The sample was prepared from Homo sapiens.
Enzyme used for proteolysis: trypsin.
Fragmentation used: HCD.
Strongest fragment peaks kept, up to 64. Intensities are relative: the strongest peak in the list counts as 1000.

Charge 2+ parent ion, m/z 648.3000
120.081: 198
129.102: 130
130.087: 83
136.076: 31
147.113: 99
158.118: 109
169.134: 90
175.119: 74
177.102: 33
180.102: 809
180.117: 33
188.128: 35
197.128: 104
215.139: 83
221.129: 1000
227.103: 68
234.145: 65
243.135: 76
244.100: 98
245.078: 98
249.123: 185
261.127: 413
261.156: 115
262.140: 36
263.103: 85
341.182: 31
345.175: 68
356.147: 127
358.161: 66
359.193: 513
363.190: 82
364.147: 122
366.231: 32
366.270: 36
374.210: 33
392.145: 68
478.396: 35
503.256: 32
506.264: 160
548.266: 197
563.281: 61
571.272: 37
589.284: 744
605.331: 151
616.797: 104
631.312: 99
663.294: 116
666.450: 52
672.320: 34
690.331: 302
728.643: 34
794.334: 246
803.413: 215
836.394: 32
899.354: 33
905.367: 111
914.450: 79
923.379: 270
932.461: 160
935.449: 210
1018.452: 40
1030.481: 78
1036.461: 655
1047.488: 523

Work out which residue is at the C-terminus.
K (lysine).

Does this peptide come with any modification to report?
Yes, the peptide bears deamidation on Q4.

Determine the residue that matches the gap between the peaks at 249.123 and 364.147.
Here the gap is 115.024, a match for aspartate (D) with its residue mass of 115.027.

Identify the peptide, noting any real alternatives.
TFDQ(deam)LTPEESK
How sure: fairly confident

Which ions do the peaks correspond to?
m/z 221.129: a2
m/z 589.284: y5
m/z 1047.488: y9
m/z 690.331: y6
m/z 803.413: y7
m/z 120.081: Imm-F
m/z 249.123: b2
m/z 932.461: y8
m/z 129.102: y1-H2O
m/z 356.147: int. PEE
m/z 364.147: b3
m/z 147.113: y1
m/z 130.087: y1-NH3
m/z 363.190: y3
m/z 914.450: y8-H2O
m/z 345.175: y3-H2O
m/z 392.145: int. FDQ(deam)
m/z 358.161: int. DQ(deam)L
m/z 234.145: y2
m/z 571.272: y5-H2O
m/z 672.320: y6-H2O

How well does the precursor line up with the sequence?
Referenced to the computed m/z of 648.3037, the error is -5.7 ppm.

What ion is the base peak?
For m/z 221.129, the assignment is a2: the first 2 residues (TF), charge 1+, minus CO.